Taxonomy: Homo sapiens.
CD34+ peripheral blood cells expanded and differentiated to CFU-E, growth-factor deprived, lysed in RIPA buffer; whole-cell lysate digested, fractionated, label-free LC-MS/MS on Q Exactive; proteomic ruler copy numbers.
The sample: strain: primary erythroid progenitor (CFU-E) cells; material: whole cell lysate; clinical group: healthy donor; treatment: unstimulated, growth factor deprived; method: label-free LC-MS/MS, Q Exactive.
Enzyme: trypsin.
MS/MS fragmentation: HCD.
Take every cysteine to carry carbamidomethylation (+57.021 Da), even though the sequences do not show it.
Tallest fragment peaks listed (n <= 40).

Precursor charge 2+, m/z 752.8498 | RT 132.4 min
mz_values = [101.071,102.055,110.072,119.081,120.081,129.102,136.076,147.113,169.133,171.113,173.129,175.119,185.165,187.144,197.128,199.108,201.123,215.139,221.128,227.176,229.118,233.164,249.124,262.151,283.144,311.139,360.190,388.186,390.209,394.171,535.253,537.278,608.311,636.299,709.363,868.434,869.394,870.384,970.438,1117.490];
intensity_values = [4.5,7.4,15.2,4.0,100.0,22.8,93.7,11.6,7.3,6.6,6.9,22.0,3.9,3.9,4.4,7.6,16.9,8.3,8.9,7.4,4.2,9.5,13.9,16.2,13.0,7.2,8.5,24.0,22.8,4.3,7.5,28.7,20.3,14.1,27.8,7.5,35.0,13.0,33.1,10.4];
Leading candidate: [Gln->pyro-Glu]-QLYFTCTAFGASR - secure, 99%
PTMs: cyclisation to pyroglutamate on the N-terminus | Theoretical neutral mass: 1503.6816 Da | Intensity explained: 74% | Cleavages seen: 9 of 12
Assignments: 101.07: imm(Q) | 120.08: imm(F) | 136.08: imm(Y) | 175.12: y1 | 197.13: a2 | 221.13: FT-CO internal | 249.12: FT internal | 262.15: y2 | 283.14: YF-CO internal | 311.14: YF internal | 360.19: a3 | 388.19: b3 | 390.21: y4 | 535.25: b4 | 537.28: y5 | 608.31: y6 | 636.30: b5 | 709.36: y7 | 869.39: y8 | 970.44: y9